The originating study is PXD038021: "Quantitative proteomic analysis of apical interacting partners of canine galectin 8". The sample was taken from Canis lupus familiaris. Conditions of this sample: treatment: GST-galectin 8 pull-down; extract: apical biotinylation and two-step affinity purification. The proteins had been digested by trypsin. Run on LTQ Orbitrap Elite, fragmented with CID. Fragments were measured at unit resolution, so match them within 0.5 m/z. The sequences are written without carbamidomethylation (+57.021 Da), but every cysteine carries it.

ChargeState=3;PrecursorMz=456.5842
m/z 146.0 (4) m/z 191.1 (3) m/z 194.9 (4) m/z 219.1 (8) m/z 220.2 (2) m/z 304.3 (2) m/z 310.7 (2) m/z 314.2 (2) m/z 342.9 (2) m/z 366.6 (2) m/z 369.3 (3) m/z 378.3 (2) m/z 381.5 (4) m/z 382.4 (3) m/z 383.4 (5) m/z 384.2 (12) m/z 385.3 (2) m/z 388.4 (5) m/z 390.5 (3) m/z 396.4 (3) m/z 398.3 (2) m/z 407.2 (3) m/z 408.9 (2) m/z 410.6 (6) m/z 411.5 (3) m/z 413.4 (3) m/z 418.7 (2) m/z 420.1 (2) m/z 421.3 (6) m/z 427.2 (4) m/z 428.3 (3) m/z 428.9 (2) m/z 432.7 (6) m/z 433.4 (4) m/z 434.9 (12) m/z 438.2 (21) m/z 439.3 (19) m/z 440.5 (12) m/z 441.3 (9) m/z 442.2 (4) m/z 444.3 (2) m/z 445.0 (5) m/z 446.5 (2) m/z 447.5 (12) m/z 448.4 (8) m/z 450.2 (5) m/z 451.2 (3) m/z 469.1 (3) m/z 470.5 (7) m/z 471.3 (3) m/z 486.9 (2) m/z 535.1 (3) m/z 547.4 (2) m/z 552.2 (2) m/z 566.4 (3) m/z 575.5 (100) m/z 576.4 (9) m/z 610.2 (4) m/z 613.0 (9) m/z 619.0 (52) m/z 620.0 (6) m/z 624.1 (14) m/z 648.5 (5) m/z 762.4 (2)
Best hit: MSPILGYW[Dioxidation]KIK
Est. probability: 85%
PTMs: dioxidation on W8
Precursor mass error: -0.8 ppm
Intensity explained: 39%
Cleavages seen: 4 of 10
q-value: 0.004
Protein: Glutathione S-transferase class-mu 26 kDa isozyme (P08515)
Species: Schistosoma japonicum
Observed mass: 1366.731 Da
Peak labels: 575.5 y(9)++; 619.0 y(10)++; 384.2 y(9)+++; 219.1 b(2); 388.4 y(3); 191.1 a(2); 762.4 b(7)